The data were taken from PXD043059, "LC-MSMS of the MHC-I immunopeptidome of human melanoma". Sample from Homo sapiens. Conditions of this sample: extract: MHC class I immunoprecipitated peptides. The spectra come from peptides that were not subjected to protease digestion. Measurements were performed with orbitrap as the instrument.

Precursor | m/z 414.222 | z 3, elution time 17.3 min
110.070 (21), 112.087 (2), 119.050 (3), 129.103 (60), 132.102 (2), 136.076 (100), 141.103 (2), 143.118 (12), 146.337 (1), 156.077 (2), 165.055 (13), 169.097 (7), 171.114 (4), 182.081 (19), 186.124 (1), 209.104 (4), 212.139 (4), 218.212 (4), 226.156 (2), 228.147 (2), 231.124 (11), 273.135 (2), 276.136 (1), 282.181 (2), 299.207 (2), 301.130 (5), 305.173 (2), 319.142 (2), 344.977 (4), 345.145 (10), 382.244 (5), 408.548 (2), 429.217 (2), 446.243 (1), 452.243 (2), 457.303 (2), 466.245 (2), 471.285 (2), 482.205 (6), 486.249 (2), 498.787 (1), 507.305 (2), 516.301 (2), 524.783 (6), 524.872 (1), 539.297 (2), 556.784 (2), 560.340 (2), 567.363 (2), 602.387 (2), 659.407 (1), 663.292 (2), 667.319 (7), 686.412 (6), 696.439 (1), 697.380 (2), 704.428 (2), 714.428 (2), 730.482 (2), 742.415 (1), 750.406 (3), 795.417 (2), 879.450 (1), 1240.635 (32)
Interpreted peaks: y1 182.081, y2 345.145, y3 482.205, y5 667.319, y6 795.417, y9++ 556.784, b2 186.124, b3 299.207, b4 446.243, y9-CH4SO++ 524.783, b2-NH3 169.097, b3-NH3 282.181, b3-H2O++ 141.103, b4-CH4SO 382.244, b4-NH3 429.217, b6-CH4SO 567.363, prec-NH3+++ 408.548, int. GL-CO 143.118, int. GL 171.114, int. HY-CO 273.135, int. M[+15.9949]K 276.136, int. HY 301.130, int. GKHY 486.249, H immonium 110.070, Y immonium 136.076
ID: KGLM[+15.9949]KGKHYY
Confidence in the match: very high
Calculated mass: 1239.6434 Da
Intensity explained: 54%
Backbone bonds with an ion: 8 of 9
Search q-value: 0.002
Source protein: ATP-dependent RNA helicase DDX1 (DDX1, Q92499)
Organism: Homo sapiens
Precursor neutral mass: 1239.644 Da